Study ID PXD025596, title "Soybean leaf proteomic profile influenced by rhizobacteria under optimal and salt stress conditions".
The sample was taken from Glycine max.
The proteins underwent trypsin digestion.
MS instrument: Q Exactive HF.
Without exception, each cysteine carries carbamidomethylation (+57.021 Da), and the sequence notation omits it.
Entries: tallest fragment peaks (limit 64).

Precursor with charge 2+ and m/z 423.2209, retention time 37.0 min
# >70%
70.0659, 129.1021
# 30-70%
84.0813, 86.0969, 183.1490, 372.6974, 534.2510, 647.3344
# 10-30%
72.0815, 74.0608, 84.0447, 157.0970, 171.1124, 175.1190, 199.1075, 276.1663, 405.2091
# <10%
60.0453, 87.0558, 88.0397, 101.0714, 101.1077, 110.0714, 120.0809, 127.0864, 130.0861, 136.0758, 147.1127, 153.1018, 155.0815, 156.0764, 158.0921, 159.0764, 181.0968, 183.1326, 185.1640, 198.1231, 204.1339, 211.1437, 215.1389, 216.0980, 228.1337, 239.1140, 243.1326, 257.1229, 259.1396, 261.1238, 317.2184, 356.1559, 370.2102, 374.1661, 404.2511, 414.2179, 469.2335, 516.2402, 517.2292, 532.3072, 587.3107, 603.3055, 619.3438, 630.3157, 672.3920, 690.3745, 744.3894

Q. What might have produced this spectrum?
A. TPIEETR - 0.99

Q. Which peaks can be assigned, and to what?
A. 175.1190 -> y1, 276.1663 -> y2, 405.2091 -> y3, 534.2510 -> y4, 647.3344 -> y5, 744.3894 -> y6, 372.6974 -> y6++, 199.1075 -> b2, 158.0921 -> y1-NH3, 259.1396 -> y2-NH3, 516.2402 -> y4-H2O, 517.2292 -> y4-NH3, 181.0968 -> b2-H2O, 74.0608 -> a1, 171.1124 -> a2, 414.2179 -> parent-H2O++, 183.1490 -> int. PI-CO, 211.1437 -> int. PI, 215.1389 -> int. IE-CO, 243.1326 -> int. IE, 70.0659 -> immonium P, 84.0447 -> immonium E-H2O, 86.0969 -> immonium L/I
Further peaks fit a co-eluting peptide: GVASQSIGK (2+), giving 147.1127 -> y1, 157.0970 -> b2, 204.1339 -> y2, 228.1337 -> b3, 317.2184 -> y3, 404.2511 -> y4, 532.3072 -> y5, 619.3438 -> y6, 690.3745 -> y7